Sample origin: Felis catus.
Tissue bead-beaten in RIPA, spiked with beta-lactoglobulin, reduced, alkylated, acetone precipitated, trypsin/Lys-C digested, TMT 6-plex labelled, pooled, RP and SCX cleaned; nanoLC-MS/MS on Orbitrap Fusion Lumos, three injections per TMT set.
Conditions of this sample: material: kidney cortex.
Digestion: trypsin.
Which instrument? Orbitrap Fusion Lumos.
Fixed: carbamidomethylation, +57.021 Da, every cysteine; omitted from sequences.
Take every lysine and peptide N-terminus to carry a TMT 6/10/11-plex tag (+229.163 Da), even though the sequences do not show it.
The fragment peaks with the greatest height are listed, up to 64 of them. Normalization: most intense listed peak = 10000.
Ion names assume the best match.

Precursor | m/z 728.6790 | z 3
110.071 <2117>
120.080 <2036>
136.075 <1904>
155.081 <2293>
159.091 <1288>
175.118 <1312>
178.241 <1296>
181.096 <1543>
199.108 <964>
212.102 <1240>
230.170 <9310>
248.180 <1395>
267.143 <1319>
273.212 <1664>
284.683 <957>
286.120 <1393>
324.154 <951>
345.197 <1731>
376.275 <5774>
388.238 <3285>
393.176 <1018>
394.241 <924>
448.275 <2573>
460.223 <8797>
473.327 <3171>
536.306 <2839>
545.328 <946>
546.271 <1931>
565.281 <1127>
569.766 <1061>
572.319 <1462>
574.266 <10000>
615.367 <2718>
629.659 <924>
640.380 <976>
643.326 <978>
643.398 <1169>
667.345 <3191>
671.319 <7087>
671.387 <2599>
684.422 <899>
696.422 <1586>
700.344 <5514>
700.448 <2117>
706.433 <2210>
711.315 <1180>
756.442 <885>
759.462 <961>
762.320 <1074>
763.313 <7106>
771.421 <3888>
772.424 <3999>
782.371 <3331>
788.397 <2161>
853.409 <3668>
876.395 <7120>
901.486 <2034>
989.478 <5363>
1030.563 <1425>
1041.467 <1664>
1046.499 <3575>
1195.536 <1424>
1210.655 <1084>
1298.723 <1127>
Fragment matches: y1 +K at 376.275, y2 +C at 536.306, y3 +M at 667.345, y4 +D at 782.371, y5 +A at 853.409, y7 +GM at 1041.467, y8++ +P at 569.766, y9 +G at 1195.536, b4 at 763.313, b5 +L at 876.395, b6 +L at 989.478, b7 +G at 1046.499, internal GPG at 212.102, internal PGM at 286.120, intact tag at 230.170
Candidate sequences:
1. EQ(deam)CDLLGPGMADMCK | 90%
Mods: deamidation on Q2 | Theoretical neutral mass: 2183.0137 Da | Cleavages seen: 10 of 14 | Source protein: Prosaposin (PSAP, A0ABI7YHN0) | Neutral mass: 2183.015 Da